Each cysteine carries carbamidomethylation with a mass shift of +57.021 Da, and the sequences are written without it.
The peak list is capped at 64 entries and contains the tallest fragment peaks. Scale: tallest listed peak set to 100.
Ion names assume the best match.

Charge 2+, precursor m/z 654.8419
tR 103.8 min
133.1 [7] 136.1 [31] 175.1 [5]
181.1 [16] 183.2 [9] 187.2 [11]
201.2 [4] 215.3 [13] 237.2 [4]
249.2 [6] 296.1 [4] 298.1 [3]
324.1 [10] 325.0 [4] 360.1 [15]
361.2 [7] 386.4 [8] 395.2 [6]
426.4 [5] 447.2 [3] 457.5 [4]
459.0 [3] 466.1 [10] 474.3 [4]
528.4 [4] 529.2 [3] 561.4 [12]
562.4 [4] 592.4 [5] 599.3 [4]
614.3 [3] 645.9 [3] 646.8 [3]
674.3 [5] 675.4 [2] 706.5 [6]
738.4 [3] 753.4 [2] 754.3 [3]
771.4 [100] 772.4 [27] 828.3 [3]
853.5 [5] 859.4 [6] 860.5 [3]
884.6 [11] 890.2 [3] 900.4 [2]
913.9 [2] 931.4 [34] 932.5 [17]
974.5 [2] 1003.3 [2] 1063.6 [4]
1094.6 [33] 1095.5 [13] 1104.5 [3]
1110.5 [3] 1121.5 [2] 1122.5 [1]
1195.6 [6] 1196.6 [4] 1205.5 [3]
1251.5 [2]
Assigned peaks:
175.1,y1 +R
474.3,y3 +LW
561.4,y4 +S
771.4,y6 +PL
386.4,y6^2
931.4,y7 +C
466.1,y7^2
1094.6,y8 +Y
1195.6,y9 +T
215.3,b2 +LT
753.4,y6-H2O
754.3,y6-NH3
360.1,b3-H2O
187.2,a2
645.9,prec-H2O^2
136.1,imm(Y)
562.4,y4+i
772.4,y6+i
932.5,y7+i
1095.5,y8+i
1196.6,y9+i
Peptide call: LTYCPLSLWR, 0.99
Mods: only the fixed ones
Mass error: -0.3 ppm
Share of listed intensity explained: 65%
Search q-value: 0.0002
Protein: Putative lipid scramblase CLPTM1 (clptm1, Q6DEL2)
Order not shown by the fragments: P5-L6, L8-W9

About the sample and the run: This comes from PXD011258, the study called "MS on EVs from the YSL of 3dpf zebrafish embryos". Species: Danio rerio. Conditions of this sample: material: extracellular vesicles. Digestion was done with trypsin. MS2 spectra: HCD, acquired on LTQ Orbitrap. Fragments were measured at unit resolution, so match them within 0.5 m/z.